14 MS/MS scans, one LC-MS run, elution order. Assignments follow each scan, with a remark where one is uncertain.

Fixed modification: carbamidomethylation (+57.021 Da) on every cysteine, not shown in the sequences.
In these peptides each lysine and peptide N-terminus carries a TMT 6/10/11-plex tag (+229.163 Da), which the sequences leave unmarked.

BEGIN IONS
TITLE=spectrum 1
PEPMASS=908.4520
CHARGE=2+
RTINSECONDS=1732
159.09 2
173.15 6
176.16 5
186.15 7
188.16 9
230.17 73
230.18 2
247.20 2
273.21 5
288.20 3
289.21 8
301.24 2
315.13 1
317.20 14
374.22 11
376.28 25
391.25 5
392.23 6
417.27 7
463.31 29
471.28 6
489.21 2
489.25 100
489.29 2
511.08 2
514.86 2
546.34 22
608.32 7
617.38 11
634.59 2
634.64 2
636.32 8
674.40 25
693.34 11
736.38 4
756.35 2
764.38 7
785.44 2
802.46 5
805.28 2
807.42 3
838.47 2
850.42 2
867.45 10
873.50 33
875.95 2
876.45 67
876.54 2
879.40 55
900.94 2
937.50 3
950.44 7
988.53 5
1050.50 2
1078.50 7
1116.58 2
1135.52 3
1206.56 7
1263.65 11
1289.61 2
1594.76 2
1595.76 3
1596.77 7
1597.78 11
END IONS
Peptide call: SGDFGADAQGAM[Oxidation]SK
Match confidence: firm, 99%
Elemental formula: C70[13C]8H124N18[15N]2O27S
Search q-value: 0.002
Peaks accounted for: 376.28 -> y1, 463.31 -> y2, 937.50 -> y7, 317.20 -> b1, 374.22 -> b2, 489.25 -> b3, 636.32 -> b4, 693.34 -> b5, 764.38 -> b6, 879.40 -> b7, 950.44 -> b8, 1078.50 -> b9, 1135.52 -> b10, 1206.56 -> b11, 546.34 -> y3-CH4SO, 617.38 -> y4-CH4SO, 674.40 -> y5-CH4SO, 802.46 -> y6-CH4SO, 873.50 -> y7-CH4SO, 988.53 -> y8-CH4SO, 1116.58 -> y10-CH4SO, 1263.65 -> y11-CH4SO, 289.21 -> a1, 608.32 -> a4, 736.38 -> a6, 1050.50 -> a9, 876.45 -> precursor-CH4SO^2, 315.13 -> DAQ internal, 230.17 -> cleaved tag

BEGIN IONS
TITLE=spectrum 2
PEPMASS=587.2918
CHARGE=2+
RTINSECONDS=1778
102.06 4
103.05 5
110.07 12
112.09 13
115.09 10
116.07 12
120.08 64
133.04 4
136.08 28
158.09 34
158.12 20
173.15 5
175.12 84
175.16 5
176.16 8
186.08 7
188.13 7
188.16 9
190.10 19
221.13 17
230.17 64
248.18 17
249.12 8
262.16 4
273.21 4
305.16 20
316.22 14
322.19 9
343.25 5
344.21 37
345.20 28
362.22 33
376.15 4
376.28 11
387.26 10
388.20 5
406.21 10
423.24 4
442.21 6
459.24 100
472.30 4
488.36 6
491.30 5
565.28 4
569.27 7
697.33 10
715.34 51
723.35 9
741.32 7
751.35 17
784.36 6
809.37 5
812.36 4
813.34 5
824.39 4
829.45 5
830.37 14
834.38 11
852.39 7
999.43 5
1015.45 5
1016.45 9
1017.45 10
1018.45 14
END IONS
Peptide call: NN[Deamidated]EYTFR
Match confidence: firm, 98%
Elemental formula: C49[13C]4H77N12[15N]O17
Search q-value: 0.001
Peaks accounted for: 175.12 -> y1, 322.19 -> y2, 423.24 -> y3, 715.34 -> y5, 830.37 -> y6, 344.21 -> b1, 459.24 -> b2, 751.35 -> b4, 852.39 -> b5, 158.09 -> y1-NH3, 305.16 -> y2-NH3, 406.21 -> y3-NH3, 569.27 -> y4-NH3, 697.33 -> y5-H2O, 812.36 -> y6-H2O, 813.34 -> y6-NH3, 442.21 -> b2-NH3, 834.38 -> b5-H2O, 316.22 -> a1, 723.35 -> a4, 824.39 -> a5, 221.13 -> TF-CO internal, 249.12 -> TF internal, 102.06 -> Imm-E, 112.09 -> Imm-R-NH3, 120.08 -> Imm-F, 136.08 -> Imm-Y, 230.17 -> cleaved tag

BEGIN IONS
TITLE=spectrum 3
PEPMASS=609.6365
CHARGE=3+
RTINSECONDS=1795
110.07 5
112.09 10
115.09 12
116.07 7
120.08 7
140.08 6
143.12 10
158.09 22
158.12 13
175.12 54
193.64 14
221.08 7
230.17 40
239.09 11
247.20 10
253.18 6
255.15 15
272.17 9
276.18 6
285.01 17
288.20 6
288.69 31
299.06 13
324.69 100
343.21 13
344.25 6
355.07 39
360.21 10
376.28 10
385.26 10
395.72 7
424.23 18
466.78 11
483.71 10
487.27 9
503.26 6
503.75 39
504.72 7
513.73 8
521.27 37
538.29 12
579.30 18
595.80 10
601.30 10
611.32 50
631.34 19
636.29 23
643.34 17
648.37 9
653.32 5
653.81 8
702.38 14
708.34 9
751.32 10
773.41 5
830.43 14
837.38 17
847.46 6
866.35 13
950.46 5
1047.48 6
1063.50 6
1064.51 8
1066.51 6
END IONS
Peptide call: RFDAAGLDDDSTGTR at M+1
Match confidence: firm, 99%
Elemental formula: C72[13C]4H121N22[15N]O29
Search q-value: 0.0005
Peaks accounted for: 175.12 -> y1, 521.27 -> y5, 636.29 -> y6, 751.32 -> y7, 866.35 -> y8, 193.64 -> b1^2, 648.37 -> b3, 324.69 -> b3^2, 360.21 -> b4^2, 395.72 -> b5^2, 847.46 -> b6, 424.23 -> b6^2, 538.29 -> b8^2, 595.80 -> b9^2, 653.32 -> b10^2, 158.09 -> y1-NH3, 503.26 -> y5-H2O, 631.34 -> b3-NH3, 702.38 -> b4-NH3, 773.41 -> b5-NH3, 830.43 -> b6-NH3, 112.09 -> Imm-R-NH3, 120.08 -> Imm-F, 230.17 -> cleaved tag, 653.81 -> b10^2 iso1

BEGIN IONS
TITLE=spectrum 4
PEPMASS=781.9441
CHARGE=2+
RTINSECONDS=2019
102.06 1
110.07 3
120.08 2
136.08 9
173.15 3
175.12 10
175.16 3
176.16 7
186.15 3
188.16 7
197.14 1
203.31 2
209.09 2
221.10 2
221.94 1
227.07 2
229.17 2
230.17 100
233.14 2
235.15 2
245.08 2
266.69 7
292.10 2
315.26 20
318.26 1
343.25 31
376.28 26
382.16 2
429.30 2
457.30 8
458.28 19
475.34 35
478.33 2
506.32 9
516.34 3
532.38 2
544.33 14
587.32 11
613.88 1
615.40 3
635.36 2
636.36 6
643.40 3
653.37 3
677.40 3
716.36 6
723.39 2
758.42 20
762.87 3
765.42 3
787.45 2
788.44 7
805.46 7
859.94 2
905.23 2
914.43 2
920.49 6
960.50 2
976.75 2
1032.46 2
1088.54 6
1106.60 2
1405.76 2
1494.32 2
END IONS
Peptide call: INSVN[Deamidated]QSDVK
Match confidence: firm, 99%
Elemental formula: C61[13C]8H117N15[15N]2O23
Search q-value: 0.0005
Peaks accounted for: 376.28 -> y1, 475.34 -> y2, 677.40 -> y4, 805.46 -> y5, 920.49 -> y6, 1106.60 -> y8, 343.25 -> b1, 457.30 -> b2, 544.33 -> b3, 643.40 -> b4, 758.42 -> b5, 1088.54 -> b8, 787.45 -> y5-H2O, 788.44 -> y5-NH3, 315.26 -> a1, 429.30 -> a2, 516.34 -> a3, 615.40 -> a4, 230.17 -> cleaved tag

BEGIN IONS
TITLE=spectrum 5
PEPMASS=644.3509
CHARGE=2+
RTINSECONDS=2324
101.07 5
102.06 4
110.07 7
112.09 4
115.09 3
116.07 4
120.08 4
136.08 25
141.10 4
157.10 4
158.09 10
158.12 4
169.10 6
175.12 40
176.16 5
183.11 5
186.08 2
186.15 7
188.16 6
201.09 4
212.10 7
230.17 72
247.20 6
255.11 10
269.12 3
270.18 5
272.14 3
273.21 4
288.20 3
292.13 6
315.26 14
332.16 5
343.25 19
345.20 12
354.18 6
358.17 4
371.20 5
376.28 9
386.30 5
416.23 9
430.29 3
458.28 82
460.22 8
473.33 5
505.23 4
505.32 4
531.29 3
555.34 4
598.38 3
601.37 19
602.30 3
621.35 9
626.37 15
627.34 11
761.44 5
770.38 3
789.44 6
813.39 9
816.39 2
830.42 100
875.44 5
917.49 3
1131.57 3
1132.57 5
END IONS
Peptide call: LDPAYQVD[Dehydrated]R
Match confidence: good, 90%
Elemental formula: C55[13C]4H91N14[15N]O17
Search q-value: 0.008
Peaks accounted for: 175.12 -> y1, 272.14 -> y2, 371.20 -> y3, 830.42 -> y7, 343.25 -> b1, 458.28 -> b2, 555.34 -> b3, 626.37 -> b4, 789.44 -> b5, 917.49 -> b6, 158.09 -> y1-NH3, 255.11 -> y2-NH3, 354.18 -> y3-NH3, 813.39 -> y7-NH3, 315.26 -> a1, 430.29 -> a2, 598.38 -> a4, 761.44 -> a5, 141.10 -> PA-CO internal, 169.10 -> PA internal, 292.13 -> YQ internal, 332.16 -> PAY internal, 460.22 -> PAYQ internal, 101.07 -> Imm-Q, 112.09 -> Imm-R-NH3, 136.08 -> Imm-Y, 230.17 -> cleaved tag

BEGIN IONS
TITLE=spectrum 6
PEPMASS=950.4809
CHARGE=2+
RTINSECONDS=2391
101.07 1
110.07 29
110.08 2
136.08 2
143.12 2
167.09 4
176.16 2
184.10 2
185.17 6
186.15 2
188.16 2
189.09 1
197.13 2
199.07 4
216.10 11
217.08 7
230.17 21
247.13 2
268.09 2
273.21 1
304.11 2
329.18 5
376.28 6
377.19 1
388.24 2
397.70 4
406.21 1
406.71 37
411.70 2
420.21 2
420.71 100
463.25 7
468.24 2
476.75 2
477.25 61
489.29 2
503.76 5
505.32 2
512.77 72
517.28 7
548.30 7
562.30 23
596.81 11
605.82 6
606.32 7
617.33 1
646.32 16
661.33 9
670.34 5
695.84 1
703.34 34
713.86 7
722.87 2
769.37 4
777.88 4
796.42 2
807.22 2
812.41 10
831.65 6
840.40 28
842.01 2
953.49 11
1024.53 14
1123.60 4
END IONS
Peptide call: ASEEGHLAVSESQLVD
Match confidence: firm, 99%
Elemental formula: C77[13C]4H131N20[15N]O31
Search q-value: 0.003
Peaks accounted for: 388.24 -> b2, 517.28 -> b3, 646.32 -> b4, 703.34 -> b5, 840.40 -> b6, 953.49 -> b7, 1024.53 -> b8, 512.77 -> b8^2, 1123.60 -> b9, 562.30 -> b9^2, 605.82 -> b10^2, 670.34 -> b11^2, 713.86 -> b12^2, 777.88 -> b13^2, 503.76 -> b8-H2O^2, 596.81 -> b10-H2O^2, 661.33 -> b11-H2O^2, 769.37 -> b13-NH3^2, 273.21 -> a1, 489.29 -> a3, 812.41 -> a6, 189.09 -> SE-CO internal, 199.07 -> SE-H2O internal, 216.10 -> SQ internal, 217.08 -> SE internal, 304.11 -> SES internal, 329.18 -> SQL internal, 101.07 -> Imm-Q, 110.07 -> Imm-H, 230.17 -> cleaved tag, 606.32 -> b10^2 iso1

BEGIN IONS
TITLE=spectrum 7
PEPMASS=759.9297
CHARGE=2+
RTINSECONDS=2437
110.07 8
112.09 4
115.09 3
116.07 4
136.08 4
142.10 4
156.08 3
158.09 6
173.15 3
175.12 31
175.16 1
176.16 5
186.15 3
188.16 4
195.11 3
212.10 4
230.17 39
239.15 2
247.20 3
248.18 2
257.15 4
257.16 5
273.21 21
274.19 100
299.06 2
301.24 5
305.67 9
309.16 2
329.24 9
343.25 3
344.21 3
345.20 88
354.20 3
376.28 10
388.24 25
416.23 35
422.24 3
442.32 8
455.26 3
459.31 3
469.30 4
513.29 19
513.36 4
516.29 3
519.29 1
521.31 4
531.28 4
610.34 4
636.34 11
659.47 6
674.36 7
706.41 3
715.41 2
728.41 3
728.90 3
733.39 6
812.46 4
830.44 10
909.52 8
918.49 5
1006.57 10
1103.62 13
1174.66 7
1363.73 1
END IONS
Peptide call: DAPPPPNIVDVR
Match confidence: firm, 99%
Elemental formula: C65[13C]4H112N17[15N]O20
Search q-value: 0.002
Peaks accounted for: 175.12 -> y1, 274.19 -> y2, 715.41 -> y6, 812.46 -> y7, 909.52 -> y8, 455.26 -> y8^2, 1006.57 -> y9, 1103.62 -> y10, 1174.66 -> y11, 345.20 -> b1, 416.23 -> b2, 513.29 -> b3, 610.34 -> b4, 918.49 -> b7, 158.09 -> y1-NH3, 257.16 -> y2-NH3, 388.24 -> a2, 195.11 -> PP internal, 212.10 -> PN internal, 309.16 -> PPN internal, 422.24 -> PPNI internal, 519.29 -> PPPNI internal, 521.31 -> PPNIV internal, 636.34 -> PPNIVD internal, 112.09 -> Imm-R-NH3, 230.17 -> cleaved tag

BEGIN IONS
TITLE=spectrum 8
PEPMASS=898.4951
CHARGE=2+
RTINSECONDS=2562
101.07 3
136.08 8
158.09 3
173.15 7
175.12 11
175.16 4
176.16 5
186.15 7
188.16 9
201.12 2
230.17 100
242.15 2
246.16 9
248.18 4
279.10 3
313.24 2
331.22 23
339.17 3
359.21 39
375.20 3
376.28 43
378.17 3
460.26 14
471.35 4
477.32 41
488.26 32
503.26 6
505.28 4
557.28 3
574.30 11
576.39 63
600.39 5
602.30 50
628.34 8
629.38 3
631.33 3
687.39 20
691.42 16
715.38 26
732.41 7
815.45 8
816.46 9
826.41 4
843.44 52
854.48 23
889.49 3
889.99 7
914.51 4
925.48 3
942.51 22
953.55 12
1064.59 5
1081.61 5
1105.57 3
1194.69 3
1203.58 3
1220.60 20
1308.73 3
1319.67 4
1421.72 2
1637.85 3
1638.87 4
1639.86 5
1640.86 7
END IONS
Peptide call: EENLQVYN[Deamidated]VTK
Match confidence: firm, 99%
Elemental formula: C74[13C]8H132N16[15N]2O26
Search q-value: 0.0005
Peaks accounted for: 376.28 -> y1, 477.32 -> y2, 576.39 -> y3, 691.42 -> y4, 854.48 -> y5, 953.55 -> y6, 1081.61 -> y7, 1194.69 -> y8, 1308.73 -> y9, 359.21 -> b1, 488.26 -> b2, 602.30 -> b3, 715.38 -> b4, 843.44 -> b5, 942.51 -> b6, 1105.57 -> b7, 1220.60 -> b8, 1319.67 -> b9, 1064.59 -> y7-NH3, 826.41 -> b5-NH3, 925.48 -> b6-NH3, 1203.58 -> b8-NH3, 331.22 -> a1, 460.26 -> a2, 574.30 -> a3, 687.39 -> a4, 815.45 -> a5, 914.51 -> a6, 889.49 -> precursor-H2O^2, 889.99 -> precursor-NH3^2, 201.12 -> VT internal, 242.15 -> LQ internal, 279.10 -> YN[Deamidated] internal, 378.17 -> VYN[Deamidated] internal, 101.07 -> Imm-Q, 136.08 -> Imm-Y, 230.17 -> cleaved tag

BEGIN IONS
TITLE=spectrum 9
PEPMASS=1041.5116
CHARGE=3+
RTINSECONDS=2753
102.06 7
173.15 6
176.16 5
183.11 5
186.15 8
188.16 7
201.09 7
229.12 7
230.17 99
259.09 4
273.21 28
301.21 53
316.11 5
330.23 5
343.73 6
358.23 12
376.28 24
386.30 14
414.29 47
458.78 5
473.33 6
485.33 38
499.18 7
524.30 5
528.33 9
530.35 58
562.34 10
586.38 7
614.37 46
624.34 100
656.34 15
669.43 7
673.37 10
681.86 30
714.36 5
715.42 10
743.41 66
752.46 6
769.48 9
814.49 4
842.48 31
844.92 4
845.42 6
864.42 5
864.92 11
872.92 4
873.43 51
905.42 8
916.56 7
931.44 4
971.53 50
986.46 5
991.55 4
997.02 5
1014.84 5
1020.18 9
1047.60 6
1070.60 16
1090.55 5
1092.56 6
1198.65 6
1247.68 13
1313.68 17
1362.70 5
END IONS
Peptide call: ALAEEVEVQDGPNDDGE[Methyl]M[Oxidation]FMRPGK
Match confidence: tentative, 50%
Close rivals: ALAEEVEVQDGPNDDGE[Methyl]MFM[Oxidation]RPGK [speculative, 35%]; another sequence or form [speculative, 15%]
Positional isomers that this scan does not fully resolve.
Peaks accounted for under the best match: 376.28 -> y1, 530.35 -> y3, 343.73 -> y4^2, 656.34 -> y9^2, 905.42 -> y14^2, 301.21 -> b1, 414.29 -> b2, 485.33 -> b3, 614.37 -> b4, 743.41 -> b5, 842.48 -> b6, 971.53 -> b7, 1070.60 -> b8, 1198.65 -> b9, 1313.68 -> b10, 669.43 -> y4-NH3, 1047.60 -> y7-CH4SO, 1247.68 -> y9-CH4SO, 624.34 -> y9-CH4SO^2, 1362.70 -> y10-CH4SO, 873.43 -> y14-CH4SO^2, 273.21 -> a1, 386.30 -> a2, 586.38 -> a4, 715.42 -> a5, 814.49 -> a6, 1020.18 -> precursor-CH4SO^3, 201.09 -> AE internal, 229.12 -> EV internal, 259.09 -> EE internal, 316.11 -> DGE[Methyl] internal, 499.18 -> PNDDG internal, 102.06 -> Imm-E, 230.17 -> cleaved tag

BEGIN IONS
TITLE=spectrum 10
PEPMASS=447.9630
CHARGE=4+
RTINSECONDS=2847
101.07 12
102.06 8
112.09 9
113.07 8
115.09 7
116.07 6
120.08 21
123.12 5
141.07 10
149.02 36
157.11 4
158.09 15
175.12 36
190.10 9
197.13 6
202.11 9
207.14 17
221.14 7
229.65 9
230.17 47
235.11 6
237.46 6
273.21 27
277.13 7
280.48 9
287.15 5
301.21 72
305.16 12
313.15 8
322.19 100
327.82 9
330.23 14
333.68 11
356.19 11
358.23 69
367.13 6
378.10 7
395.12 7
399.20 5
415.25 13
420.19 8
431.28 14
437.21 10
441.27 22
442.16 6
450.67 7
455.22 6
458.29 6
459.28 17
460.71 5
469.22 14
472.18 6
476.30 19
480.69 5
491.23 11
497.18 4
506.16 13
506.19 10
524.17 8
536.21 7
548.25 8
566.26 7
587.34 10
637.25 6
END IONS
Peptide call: AGTQIENIEEDFR, carrying a calcium ion in place of two protons (+37.947 Da) at an undetermined site
Match confidence: good, 90%
Peaks accounted for: 175.12 -> y1, 322.19 -> y2, 437.21 -> y3, 566.26 -> y4, 367.13 -> y5^2, 480.69 -> y7^2, 301.21 -> b1, 358.23 -> b2, 459.28 -> b3, 587.34 -> b4, 157.11 -> y1-H2O, 158.09 -> y1-NH3, 305.16 -> y2-NH3, 420.19 -> y3-NH3, 548.25 -> y4-H2O, 472.18 -> y7-NH3^2, 536.21 -> y8-H2O^2, 441.27 -> b3-H2O, 273.21 -> a1, 330.23 -> a2, 431.28 -> a3, 395.12 -> NIE[Cation:Ca] internal, 524.17 -> ENIE[Cation:Ca] internal, 101.07 -> Imm-Q, 102.06 -> Imm-E, 112.09 -> Imm-R-NH3, 120.08 -> Imm-F, 230.17 -> cleaved tag

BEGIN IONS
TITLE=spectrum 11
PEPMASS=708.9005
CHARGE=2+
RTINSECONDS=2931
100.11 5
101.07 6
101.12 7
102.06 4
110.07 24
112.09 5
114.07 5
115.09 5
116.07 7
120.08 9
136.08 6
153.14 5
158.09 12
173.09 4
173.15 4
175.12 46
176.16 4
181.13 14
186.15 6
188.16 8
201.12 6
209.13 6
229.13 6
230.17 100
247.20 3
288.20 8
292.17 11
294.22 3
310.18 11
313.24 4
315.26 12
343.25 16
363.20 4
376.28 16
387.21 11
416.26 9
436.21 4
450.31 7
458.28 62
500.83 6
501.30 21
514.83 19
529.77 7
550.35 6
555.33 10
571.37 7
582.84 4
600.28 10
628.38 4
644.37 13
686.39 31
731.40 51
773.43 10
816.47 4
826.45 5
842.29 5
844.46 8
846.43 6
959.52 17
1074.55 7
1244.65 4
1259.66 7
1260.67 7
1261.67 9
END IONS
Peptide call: LDIDSAP[Oxidation]ITAR
Match confidence: tentative, 60%
Close rivals: another sequence or form [tentative, 40%]
Peaks accounted for: 175.12 -> y1, 644.37 -> y6, 731.40 -> y7, 846.43 -> y8, 959.52 -> y9, 1074.55 -> y10, 343.25 -> b1, 458.28 -> b2, 571.37 -> b3, 686.39 -> b4, 773.43 -> b5, 844.46 -> b6, 158.09 -> y1-NH3, 229.13 -> y2-NH3, 555.33 -> y5-H2O, 826.45 -> b6-H2O, 315.26 -> a1, 816.47 -> a6, 173.09 -> TA internal, 112.09 -> Imm-R-NH3, 230.17 -> cleaved tag

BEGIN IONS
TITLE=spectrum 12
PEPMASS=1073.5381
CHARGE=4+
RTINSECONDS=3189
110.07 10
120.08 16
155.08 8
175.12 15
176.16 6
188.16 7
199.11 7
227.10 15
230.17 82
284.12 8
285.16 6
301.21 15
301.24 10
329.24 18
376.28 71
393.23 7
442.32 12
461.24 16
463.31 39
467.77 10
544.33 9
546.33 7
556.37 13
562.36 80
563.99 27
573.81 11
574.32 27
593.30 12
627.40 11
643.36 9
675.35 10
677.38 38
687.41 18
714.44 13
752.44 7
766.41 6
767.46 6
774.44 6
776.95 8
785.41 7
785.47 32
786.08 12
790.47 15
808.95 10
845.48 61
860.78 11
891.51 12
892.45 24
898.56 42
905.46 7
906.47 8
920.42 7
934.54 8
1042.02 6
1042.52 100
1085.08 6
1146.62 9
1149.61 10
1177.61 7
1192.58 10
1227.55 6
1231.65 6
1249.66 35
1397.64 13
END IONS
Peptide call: MKSEPDKADPFSFEGPEIVDCDGCTIDWK at M+1
Match confidence: good, 90%
Elemental formula: C178[13C]16H297N39[15N]4O59S3
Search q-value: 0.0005
Peaks accounted for: 376.28 -> y1, 562.36 -> y2, 677.38 -> y3, 790.47 -> y4, 891.51 -> y5, 920.42 -> y13^2, 934.54 -> b4, 467.77 -> b4^2, 1146.62 -> b6, 573.81 -> b6^2, 752.44 -> b7^2, 845.48 -> b9^2, 563.99 -> b9^3, 766.41 -> b14^3, 1177.61 -> b15^2, 785.41 -> b15^3, 860.78 -> b17^3, 284.12 -> ADP internal, 544.33 -> DKA internal, 120.08 -> Imm-F, 230.17 -> cleaved tag

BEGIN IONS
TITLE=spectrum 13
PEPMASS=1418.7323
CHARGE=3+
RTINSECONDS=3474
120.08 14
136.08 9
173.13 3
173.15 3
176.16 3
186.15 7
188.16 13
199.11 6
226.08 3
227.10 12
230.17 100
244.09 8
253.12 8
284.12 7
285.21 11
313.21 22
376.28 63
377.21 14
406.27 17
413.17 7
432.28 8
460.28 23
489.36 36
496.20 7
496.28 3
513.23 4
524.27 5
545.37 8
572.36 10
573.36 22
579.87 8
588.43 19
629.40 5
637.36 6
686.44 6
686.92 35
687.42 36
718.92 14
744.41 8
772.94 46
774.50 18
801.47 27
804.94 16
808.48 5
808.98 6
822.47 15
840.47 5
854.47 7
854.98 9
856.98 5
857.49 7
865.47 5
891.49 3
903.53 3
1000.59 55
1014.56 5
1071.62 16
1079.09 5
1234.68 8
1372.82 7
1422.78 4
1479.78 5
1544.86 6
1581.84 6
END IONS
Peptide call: M[Oxidation]FILDKVEGDTCSLNEFSITGSTYAPIGEVQ[Deamidated]K
Match confidence: good, 85%
Close rivals: another sequence or form [speculative, 15%]
Elemental formula: C180[13C]12H304N39[15N]3O61S2
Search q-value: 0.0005
Peaks accounted for: 376.28 -> y1, 903.53 -> y6, 1000.59 -> y7, 1071.62 -> y8, 1234.68 -> y9, 1422.78 -> y11, 1479.78 -> y12, 377.21 -> b1, 524.27 -> b2, 637.36 -> b3, 865.47 -> b5, 460.28 -> b2-CH4SO, 573.36 -> b3-CH4SO, 686.44 -> b4-CH4SO, 801.47 -> b5-CH4SO, 496.28 -> a2, 572.36 -> DKV internal, 120.08 -> Imm-F, 136.08 -> Imm-Y, 230.17 -> cleaved tag

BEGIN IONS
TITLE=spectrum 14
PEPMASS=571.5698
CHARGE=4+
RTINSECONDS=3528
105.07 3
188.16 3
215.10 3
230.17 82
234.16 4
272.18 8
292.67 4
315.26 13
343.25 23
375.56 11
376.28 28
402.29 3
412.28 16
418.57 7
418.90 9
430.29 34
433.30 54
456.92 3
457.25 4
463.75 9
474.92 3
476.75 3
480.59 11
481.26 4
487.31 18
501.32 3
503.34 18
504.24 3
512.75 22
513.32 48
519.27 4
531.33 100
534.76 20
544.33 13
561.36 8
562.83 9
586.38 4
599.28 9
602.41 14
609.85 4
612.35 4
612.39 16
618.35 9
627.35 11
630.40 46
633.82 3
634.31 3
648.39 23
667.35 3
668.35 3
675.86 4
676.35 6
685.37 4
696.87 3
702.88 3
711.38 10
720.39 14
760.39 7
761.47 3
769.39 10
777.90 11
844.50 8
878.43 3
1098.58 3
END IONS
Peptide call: LSTVVDADEIIVLSQGK with a calcium ion in place of two protons (+37.947 Da); the site is not settled
Match confidence: good, 90%
Peaks accounted for: 376.28 -> y1, 433.30 -> y2, 561.36 -> y3, 648.39 -> y4, 761.47 -> y5, 627.35 -> y9^2, 720.39 -> y11^2, 777.90 -> y12^2, 343.25 -> b1, 430.29 -> b2, 531.33 -> b3, 630.40 -> b4, 844.50 -> b6, 544.33 -> y3-NH3, 618.35 -> y9-H2O^2, 675.86 -> y10-H2O^2, 676.35 -> y10-NH3^2, 711.38 -> y11-H2O^2, 412.28 -> b2-H2O, 513.32 -> b3-H2O, 612.39 -> b4-H2O, 315.26 -> a1, 402.29 -> a2, 503.34 -> a3, 602.41 -> a4, 215.10 -> VD internal, 230.17 -> cleaved tag

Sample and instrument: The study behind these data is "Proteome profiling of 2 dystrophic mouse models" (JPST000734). Species of origin: Mus musculus. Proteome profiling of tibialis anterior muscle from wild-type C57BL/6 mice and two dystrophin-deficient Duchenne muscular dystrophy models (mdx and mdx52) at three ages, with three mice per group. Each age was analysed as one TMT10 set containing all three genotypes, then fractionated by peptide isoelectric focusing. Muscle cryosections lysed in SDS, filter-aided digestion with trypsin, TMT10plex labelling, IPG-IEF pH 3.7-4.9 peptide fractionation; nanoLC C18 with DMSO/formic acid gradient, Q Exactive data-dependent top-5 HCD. Sample details: strain: C57BL/6 background; material: tibialis anterior muscle; health: mixed: healthy and Duchenne muscular dystrophy models; time: 80 weeks of age; multiplexed genotypes: wild type, mdx, mdx52 (3 mice each); fraction: IEF fraction 22. The protein sample was treated with trypsin for digestion. Instrument: Q Exactive (fragmentation by HCD).